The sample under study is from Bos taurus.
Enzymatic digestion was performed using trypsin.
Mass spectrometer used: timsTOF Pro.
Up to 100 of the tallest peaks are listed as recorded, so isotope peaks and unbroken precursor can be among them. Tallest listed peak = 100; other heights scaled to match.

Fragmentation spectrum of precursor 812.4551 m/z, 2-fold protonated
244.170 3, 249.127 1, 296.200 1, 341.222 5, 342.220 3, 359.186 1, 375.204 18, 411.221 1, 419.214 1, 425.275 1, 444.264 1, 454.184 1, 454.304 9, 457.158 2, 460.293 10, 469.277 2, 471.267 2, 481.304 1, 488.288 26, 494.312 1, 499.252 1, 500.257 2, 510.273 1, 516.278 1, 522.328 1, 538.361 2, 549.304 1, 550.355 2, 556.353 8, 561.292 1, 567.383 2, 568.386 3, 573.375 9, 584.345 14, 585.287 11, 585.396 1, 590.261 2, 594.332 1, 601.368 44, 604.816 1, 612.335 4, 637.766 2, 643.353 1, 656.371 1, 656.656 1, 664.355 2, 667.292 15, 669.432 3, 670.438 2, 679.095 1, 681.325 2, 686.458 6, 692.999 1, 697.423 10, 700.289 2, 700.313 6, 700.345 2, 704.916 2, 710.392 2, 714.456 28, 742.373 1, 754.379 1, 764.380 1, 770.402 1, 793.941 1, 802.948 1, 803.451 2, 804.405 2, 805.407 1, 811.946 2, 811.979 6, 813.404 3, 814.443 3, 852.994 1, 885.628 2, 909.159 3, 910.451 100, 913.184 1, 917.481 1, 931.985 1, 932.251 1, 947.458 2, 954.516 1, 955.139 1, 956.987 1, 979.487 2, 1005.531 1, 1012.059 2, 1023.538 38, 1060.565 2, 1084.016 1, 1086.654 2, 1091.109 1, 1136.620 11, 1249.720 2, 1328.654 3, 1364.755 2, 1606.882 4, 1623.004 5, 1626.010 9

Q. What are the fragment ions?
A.
244.17	y2+ +PK
359.19	y3+ +D
585.29	y5+ +PE
700.31	y6+ +D
910.45	y8+ +PL
1023.54	y9+ +L
1136.62	y10+ +L
1249.72	y11+ +L
375.20	b3+ +LFN
488.29	b4+ +L
601.37	b5+ +L
714.46	b6+ +L
1005.53	y9-H2O+
471.27	b4-NH3+
584.35	b5-NH3+
697.42	b6-NH3+
460.29	a4+
573.38	a5+
686.46	a6+
803.45	precursor-H2O++
341.22	int. NLL
454.30	int. NLLL
457.16	int. DPED
667.29	int. PLDPED

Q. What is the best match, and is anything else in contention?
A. LFNLLLPLDPEDPK
Est. probability: 99%

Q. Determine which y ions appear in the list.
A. y2, y3, y5, y6, y8, y9, y10 and y11.

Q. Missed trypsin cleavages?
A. None.